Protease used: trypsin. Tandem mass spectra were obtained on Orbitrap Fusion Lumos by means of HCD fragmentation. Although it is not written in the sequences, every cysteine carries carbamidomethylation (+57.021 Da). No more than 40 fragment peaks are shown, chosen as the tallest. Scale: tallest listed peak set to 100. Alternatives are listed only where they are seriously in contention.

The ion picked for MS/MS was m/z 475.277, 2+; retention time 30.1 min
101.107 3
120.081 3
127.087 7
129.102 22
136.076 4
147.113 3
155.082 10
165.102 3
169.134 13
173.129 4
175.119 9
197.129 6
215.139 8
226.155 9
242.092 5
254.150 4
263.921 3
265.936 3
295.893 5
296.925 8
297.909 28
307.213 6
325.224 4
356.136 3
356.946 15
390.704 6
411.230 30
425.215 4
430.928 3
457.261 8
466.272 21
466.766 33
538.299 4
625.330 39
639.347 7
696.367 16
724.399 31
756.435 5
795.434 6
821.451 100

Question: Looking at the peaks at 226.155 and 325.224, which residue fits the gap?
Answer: Peak-to-peak difference 99.069; matches valine (V), residue mass 99.068.

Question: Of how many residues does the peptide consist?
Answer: It contains 8 residues.

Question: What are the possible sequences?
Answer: {"KPVSLSYR": "highly likely"}

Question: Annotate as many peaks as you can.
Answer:
821.45 y7+
625.33 y5+
466.77 prec-NH3++
724.40 y6+
411.23 y7++
466.27 prec-H2O++
169.13 PV-CO internal
226.16 b2+
175.12 y1+
307.21 b3-H2O+
197.13 PV internal
136.08 immonium Y
538.30 y4+
425.22 y3+
325.22 b3+
101.11 a1+

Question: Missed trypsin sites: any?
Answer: Zero.

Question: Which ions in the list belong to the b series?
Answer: b2 and b3.

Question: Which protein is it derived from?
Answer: Stromal cell-derived factor 1 (CXCL12, P48061), residues 22 to 29.